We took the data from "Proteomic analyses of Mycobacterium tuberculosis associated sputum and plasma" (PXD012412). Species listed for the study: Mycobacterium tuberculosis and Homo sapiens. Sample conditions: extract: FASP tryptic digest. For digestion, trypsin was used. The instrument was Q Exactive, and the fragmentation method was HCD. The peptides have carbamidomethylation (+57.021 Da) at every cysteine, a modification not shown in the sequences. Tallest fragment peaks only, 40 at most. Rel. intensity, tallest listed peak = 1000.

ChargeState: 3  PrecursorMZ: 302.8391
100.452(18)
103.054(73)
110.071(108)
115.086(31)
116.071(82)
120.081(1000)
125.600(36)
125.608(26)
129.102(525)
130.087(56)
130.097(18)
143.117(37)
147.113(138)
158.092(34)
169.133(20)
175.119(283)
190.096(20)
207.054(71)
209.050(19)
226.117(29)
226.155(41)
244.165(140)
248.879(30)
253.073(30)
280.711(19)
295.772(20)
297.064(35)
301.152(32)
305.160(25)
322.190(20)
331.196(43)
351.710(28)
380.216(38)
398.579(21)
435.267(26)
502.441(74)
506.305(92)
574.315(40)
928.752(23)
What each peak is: 147.113 y1 | 244.165 y2 | 331.196 y3 | 574.315 y5 | 351.710 y6²⁺ | 380.216 y7²⁺ | 129.102 y1-H2O | 130.087 y1-NH3 | 226.155 y2-H2O | 158.092 b3-H2O²⁺ | 301.152 int(GKD) | 120.081 immonium F
Match: FGKDKSPK, probability 99%
PTMs: none
Cleavages seen: 6 of 7
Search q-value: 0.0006
Taxon: Homo sapiens
Measured neutral mass: 905.495 Da